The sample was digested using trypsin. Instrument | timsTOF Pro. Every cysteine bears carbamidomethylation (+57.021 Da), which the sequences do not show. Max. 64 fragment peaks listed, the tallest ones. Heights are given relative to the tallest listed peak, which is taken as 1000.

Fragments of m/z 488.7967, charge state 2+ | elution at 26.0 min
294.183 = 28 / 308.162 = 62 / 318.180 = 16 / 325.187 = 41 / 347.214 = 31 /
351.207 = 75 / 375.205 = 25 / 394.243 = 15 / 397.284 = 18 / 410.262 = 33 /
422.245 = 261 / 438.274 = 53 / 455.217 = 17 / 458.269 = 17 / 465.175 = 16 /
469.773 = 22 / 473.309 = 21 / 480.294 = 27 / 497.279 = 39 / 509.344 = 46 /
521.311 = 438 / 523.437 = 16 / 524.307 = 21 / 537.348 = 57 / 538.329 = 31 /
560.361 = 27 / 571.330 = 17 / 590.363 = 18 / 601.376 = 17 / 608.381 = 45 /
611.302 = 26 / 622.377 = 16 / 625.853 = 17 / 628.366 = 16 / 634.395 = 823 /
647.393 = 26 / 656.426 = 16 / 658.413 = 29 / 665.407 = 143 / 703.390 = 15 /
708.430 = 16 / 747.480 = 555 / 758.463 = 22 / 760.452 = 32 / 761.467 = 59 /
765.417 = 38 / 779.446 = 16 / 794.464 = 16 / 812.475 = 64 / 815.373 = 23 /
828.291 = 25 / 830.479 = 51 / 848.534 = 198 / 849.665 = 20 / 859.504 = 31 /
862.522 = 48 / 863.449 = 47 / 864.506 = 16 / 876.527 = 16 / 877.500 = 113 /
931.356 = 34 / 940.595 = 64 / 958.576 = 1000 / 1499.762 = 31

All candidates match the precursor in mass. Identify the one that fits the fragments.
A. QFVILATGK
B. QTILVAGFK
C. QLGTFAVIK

Selected: B, QTILVAGFK. Matching b and y ions: 4 for A, 8 for B and 2 for C.

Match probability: 99%
Assigned peaks:
| m/z | ion |
|---|---|
| 634.395 | y6 |
| 747.480 | y7 |
| 521.311 | y5 |
| 422.245 | y4 |
| 848.534 | y8 |
| 665.407 | b7-H2O |
| 351.207 | y3 |
| 812.475 | b8-H2O |
| 537.348 | b5-H2O |
| 438.274 | b4-H2O |
| 830.479 | b8 |
| 608.381 | b6-H2O |
| 325.187 | b3-H2O |
| 538.329 | b5-NH3 |
| 294.183 | y2 |
| 375.205 | internal VAGF |
| 397.284 | internal ILVA |